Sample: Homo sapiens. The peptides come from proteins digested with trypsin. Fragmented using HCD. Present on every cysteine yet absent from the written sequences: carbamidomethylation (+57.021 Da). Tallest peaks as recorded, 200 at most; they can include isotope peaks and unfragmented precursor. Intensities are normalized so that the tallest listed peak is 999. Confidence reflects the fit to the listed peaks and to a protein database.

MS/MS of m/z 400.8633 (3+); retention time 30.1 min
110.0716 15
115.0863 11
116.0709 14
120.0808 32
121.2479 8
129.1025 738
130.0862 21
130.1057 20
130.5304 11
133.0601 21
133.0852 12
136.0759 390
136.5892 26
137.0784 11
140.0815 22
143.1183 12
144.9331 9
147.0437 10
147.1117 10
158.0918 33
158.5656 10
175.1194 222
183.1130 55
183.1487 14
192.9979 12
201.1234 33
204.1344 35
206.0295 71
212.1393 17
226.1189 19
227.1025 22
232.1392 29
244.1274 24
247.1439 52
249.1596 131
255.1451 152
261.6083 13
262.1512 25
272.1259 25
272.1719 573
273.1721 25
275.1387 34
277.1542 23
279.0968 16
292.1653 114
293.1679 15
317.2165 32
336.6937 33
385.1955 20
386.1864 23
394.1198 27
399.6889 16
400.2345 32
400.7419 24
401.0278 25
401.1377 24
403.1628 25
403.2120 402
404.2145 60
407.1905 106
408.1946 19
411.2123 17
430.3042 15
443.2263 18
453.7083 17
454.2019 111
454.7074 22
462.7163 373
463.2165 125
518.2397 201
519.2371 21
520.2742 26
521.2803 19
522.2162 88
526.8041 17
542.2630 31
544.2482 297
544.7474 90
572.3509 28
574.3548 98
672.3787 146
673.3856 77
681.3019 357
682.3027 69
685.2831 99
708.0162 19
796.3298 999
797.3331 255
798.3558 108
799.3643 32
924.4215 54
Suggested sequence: LYKDYDMPR
ID confidence: firm
Mods: none
Calculated monoisotopic mass: 1199.5645 Da
Precursor error: +3.0 ppm
Explained intensity: 69%
Source protein: Gap junction beta-4 protein (GJB4, Q9NTQ9)
Position in protein: 152-160
Protein's organism: Homo sapiens
Precursor neutral mass: 1199.568 Da
Ions assigned:
m/z 175.1194: y1 +R
m/z 272.1719: y2 +P
m/z 136.5892: y2^2
m/z 403.2120: y3 +M
m/z 518.2397: y4 +D
m/z 681.3019: y5 +Y
m/z 796.3298: y6 +D
m/z 924.4215: y7 +K
m/z 462.7163: y7^2
m/z 544.2482: y8^2 +Y
m/z 277.1542: b2 +LY
m/z 520.2742: b4 +KD
m/z 158.0918: y1-NH3
m/z 255.1451: y2-NH3
m/z 386.1864: y3-NH3
m/z 453.7083: y7-H2O^2
m/z 454.2019: y7-NH3^2
m/z 249.1596: a2
m/z 244.1274: KD internal
m/z 279.0968: DY internal
m/z 292.1653: YK internal
m/z 407.1905: YKD internal
m/z 522.2162: KDYD internal
m/z 136.0759: imm Y
m/z 137.0784: imm Y iso1
m/z 293.1679: YK internal iso1
m/z 404.2145: y3 iso1
m/z 408.1946: YKD internal iso1
m/z 454.7074: y7-NH3^2 iso1
m/z 463.2165: y7^2 iso1
m/z 521.2803: b4 iso1
m/z 544.7474: y8^2 iso1
m/z 682.3027: y5 iso1
m/z 797.3331: y6 iso1